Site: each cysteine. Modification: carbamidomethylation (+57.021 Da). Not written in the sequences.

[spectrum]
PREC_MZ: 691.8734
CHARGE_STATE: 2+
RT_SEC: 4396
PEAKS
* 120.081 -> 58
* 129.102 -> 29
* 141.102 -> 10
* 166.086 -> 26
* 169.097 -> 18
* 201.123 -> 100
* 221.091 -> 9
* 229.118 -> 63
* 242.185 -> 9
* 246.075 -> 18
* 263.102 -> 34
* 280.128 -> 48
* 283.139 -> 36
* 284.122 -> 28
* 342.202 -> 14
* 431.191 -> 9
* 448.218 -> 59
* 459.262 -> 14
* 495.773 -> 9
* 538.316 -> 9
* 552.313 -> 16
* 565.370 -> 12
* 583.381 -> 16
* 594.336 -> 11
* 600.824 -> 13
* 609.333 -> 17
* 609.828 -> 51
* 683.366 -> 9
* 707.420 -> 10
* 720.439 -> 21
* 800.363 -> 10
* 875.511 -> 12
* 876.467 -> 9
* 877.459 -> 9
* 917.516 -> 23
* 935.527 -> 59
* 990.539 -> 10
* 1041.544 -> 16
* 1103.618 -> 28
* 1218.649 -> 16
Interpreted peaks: 166.086 = y1 +F | 280.128 = y2 +N | 448.218 = y4 +PA | 800.363 = y8 | 1041.544 = y10 +KL | 229.118 = b2 +DI | 342.202 = b3 +I | 583.381 = b5 +KL | 720.439 = b6 +H | 935.527 = b9 +GGT | 1103.618 = b11 +PA | 552.313 = b11++ | 609.333 = b12++ +N | 263.102 = y2-NH3 | 431.191 = y4-NH3 | 565.370 = b5-H2O | 917.516 = b9-H2O | 459.262 = b9-H2O++ | 600.824 = b12-NH3++ | 201.123 = a2 | 683.366 = parent-NH3++ | 141.102 = internal PA-CO | 169.097 = internal PA | 242.185 = internal IK | 283.139 = internal PAN | 120.081 = immonium F
Suggested sequence: DIIKLHGGTPANF, probability 0.99
Formula: C63H99N17O18
Calculated monoisotopic mass: 1381.7354 Da
Mass error: -2.3 ppm
Backbone bonds with an ion: 7 of 12
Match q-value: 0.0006
Protein match: Succinate--CoA ligase [ADP-forming] subunit beta, mitochondrial (SUCLA2, Q9P2R7)
Location: 333-345

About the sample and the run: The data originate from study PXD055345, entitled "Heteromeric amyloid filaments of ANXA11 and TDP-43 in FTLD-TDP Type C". The sample material stems from Homo sapiens. Sample conditions: material: prefrontal cortex, sarkosyl-insoluble filament extract; clinical group: FTLD-TDP type C; extract: sarkosyl-insoluble, chymotrypsin digest; fraction: 4. Digest: chymotrypsin. Fragmentation was carried out by HCD, with Q Exactive Plus as the instrument.